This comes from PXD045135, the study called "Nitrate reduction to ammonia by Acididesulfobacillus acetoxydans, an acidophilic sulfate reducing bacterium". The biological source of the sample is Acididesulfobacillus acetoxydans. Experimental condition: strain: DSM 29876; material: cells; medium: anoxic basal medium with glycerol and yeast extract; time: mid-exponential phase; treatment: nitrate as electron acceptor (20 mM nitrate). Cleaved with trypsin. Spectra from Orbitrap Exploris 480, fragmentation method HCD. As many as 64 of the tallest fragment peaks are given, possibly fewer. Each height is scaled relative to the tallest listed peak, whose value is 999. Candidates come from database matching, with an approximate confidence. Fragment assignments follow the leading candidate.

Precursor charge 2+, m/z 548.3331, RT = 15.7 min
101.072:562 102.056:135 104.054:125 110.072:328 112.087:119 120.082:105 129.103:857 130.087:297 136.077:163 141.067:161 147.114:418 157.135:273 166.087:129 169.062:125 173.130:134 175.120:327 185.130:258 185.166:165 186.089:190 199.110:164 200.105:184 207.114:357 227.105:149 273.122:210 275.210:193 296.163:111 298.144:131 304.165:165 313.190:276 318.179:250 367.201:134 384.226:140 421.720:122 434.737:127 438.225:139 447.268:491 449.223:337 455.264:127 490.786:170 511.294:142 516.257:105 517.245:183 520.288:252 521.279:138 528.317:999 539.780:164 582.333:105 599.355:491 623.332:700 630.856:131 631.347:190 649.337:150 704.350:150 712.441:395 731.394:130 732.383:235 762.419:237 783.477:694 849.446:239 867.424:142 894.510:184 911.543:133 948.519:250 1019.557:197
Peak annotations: 528.32 [y5]; 129.10 [y1-18]; 783.48 [y8]; 101.07 [imm. Q]; 599.36 [y6]; 147.11 [y1]; 712.44 [y7]; 130.09 [y1-17]; 313.19 [b3]; 157.14 [a2]; 185.13 [b2]; 318.18 [y3]; 894.51 [y9-17]; 511.29 [y5-17]; 384.23 [b4]; 367.20 [b4-17]; 911.54 [y9]; 296.16 [b3-17]; 582.33 [y6-17]
Assignment: LAQALAPIGNK (prob. 99%)
Mods: none
Formula: C49H86N14O14
Monoisotopic mass: 1094.6448 Da
Precursor mass error: +6.2 ppm
Intensity explained: 43%
Bond coverage: 7 of 10
Precursor neutral mass: 1094.652 Da
Residues the ladder does not order: L1-A2, P7-I8, G9-N10
Looks chimeric with: ANSQPEASVLQMDKK [z=3] - 186.09 [b2]; 273.12 [b3]; 275.21 [y2]; 521.28 [y4]; 649.34 [y5]; 762.42 [y6]; 948.52 [y8]; 1019.56 [y9]